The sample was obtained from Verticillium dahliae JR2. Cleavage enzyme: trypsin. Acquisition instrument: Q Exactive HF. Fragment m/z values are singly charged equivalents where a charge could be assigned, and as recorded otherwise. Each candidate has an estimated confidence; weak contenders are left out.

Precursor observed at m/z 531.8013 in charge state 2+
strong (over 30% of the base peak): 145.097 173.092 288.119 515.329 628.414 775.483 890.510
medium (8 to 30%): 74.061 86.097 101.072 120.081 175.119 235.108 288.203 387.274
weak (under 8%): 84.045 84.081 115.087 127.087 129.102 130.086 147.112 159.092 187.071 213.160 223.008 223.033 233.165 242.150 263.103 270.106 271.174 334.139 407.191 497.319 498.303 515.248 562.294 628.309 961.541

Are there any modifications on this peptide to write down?
None to report.

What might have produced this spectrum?
1. TADFLQVLR [0.99]

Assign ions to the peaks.
a1: 74.061
imm Q-NH3: 84.045
imm L/I: 86.097
imm Q: 101.072
imm F: 120.081
a2: 145.097
b2: 173.092
y1: 175.119
internal-AD: 187.071
internal-VL: 213.160
internal-DF-CO: 235.108
internal-LQ: 242.150
internal-DF: 263.103
b3-H2O: 270.106
y2-NH3: 271.174
b3: 288.119
y2: 288.203
internal-ADF: 334.139
y3: 387.274
y4-H2O: 497.319
y4-NH3: 498.303
y4: 515.329
y5: 628.414
y6: 775.483
y7: 890.510
y8: 961.541

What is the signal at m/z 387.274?
Assignment for m/z 387.274: y3, i.e. the last 3 residues (VLR), charge 1+.

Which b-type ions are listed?
b2 and b3.

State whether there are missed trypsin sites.
No, none.

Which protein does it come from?
Arp2/3 complex 34 kDa subunit (VDGE_04262, A0A366NYH6), residues 287 to 295; it is shared, with other genes numbering 1.